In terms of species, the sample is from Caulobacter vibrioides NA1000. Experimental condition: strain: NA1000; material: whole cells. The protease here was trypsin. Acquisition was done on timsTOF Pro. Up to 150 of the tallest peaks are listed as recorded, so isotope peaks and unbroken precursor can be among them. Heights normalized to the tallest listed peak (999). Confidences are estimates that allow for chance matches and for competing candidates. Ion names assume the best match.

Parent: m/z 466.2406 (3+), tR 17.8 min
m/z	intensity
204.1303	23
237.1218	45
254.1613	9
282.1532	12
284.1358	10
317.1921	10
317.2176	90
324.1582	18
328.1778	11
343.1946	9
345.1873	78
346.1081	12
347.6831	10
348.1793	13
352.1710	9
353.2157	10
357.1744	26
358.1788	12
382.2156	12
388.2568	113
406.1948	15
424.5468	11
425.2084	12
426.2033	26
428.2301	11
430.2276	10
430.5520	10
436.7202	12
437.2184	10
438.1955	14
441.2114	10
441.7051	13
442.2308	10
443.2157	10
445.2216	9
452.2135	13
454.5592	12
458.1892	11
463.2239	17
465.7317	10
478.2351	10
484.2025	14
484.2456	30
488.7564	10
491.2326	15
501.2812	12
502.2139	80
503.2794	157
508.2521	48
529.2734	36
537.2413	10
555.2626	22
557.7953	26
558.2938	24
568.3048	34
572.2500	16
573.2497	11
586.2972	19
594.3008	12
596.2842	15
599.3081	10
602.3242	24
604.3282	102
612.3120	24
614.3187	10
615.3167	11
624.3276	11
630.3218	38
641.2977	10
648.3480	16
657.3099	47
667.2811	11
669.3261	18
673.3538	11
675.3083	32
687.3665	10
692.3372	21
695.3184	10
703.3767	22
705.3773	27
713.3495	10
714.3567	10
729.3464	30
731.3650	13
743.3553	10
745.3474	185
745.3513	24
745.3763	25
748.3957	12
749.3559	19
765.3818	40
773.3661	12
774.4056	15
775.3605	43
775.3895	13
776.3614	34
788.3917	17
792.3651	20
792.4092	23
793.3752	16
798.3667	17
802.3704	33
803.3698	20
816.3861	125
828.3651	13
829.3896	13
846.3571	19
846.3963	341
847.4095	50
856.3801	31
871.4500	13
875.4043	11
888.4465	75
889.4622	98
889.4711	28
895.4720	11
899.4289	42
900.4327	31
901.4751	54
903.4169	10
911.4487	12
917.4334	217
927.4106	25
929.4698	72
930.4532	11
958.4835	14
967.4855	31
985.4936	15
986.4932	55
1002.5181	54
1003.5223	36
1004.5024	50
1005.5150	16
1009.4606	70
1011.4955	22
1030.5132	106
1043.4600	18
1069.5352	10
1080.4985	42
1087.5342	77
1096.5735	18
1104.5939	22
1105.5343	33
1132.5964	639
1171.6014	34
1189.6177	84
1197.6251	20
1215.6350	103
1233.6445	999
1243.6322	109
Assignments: 317.22 (y3+ +LGK), 388.26 (y4+ +A), 503.28 (y5+ +D), 604.33 (y6+ +T), 705.38 (y7+ +T), 792.41 (y8+ +S), 889.46 (y9+ +P), 1132.60 (y11+ +SR), 1233.64 (y12+ +T), 508.25 (b4+), 692.34 (b6+ +PS), 1009.46 (b9+ +TTD), 1080.50 (b10+ +A), 687.37 (y7-H2O+), 774.41 (y8-H2O+), 775.39 (y8-NH3+), 871.45 (y9-H2O+), 436.72 (y9-NH3++), 557.80 (y11-H2O++), 1215.64 (y12-H2O+), 675.31 (b6-NH3+), 237.12 (a2+), 324.16 (a3+), 254.16 (int RP), 345.19 (int TSR), 357.17 (int DALG), 502.21 (int PSTTD), 573.25 (int PSTTDA), 358.18 (int DALG isotope), 437.22 (y9-NH3++ isotope), 558.29 (y11-H2O++ isotope)
Best candidate: YTSRPSTTDALGK
ID confidence: 99%
Not ruled out: none
Molecular formula: C59H97N17O22 | Mass error: +0.4 ppm | Backbone bonds with an ion: 9 of 12